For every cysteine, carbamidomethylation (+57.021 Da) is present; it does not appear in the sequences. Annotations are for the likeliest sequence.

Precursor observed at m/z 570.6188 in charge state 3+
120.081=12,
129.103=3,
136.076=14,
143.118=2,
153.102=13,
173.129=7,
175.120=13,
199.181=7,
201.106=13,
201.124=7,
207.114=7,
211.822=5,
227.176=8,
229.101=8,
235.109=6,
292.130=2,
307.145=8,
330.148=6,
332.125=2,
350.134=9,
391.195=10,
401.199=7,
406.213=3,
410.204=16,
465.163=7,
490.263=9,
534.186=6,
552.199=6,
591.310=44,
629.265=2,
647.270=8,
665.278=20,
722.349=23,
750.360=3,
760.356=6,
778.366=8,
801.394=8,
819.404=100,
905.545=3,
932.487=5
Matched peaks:
120.081 → F immonium
173.129 → a2
175.120 → y1
199.181 → IL-28 internal
201.106 → PM-28 internal
201.124 → b2
207.114 → SF-28 internal
227.176 → IL internal
229.101 → PM internal
235.109 → SF internal
330.148 → PMT internal
332.125 → DSF-18 internal
350.134 → DSF internal
391.195 → y3
401.199 → y7-18^2
410.204 → y7^2
465.163 → DSFD internal
490.263 → y4
591.310 → y5
647.270 → b6-18
665.278 → b6
722.349 → y6
760.356 → b7-18
778.366 → b7
801.394 → y7-18
819.404 → y7
932.487 → y8
Top hit: LSDSFDILPMTVSER 99%
Modifications: none | Cleavages seen: 9 of 14 | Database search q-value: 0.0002 | Measured neutral mass: 1708.835 Da | Order not fixed by the main ion series: L1-S2, D3-D6, S13-E14

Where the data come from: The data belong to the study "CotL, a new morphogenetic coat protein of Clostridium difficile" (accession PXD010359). The sample material stems from Clostridioides difficile 630. Sample details: strain: 630; material: spores; extract: total spore proteins, urea 8 M. The digest was prepared with trypsin. Note that the data were acquired on Q Exactive HF with HCD fragmentation.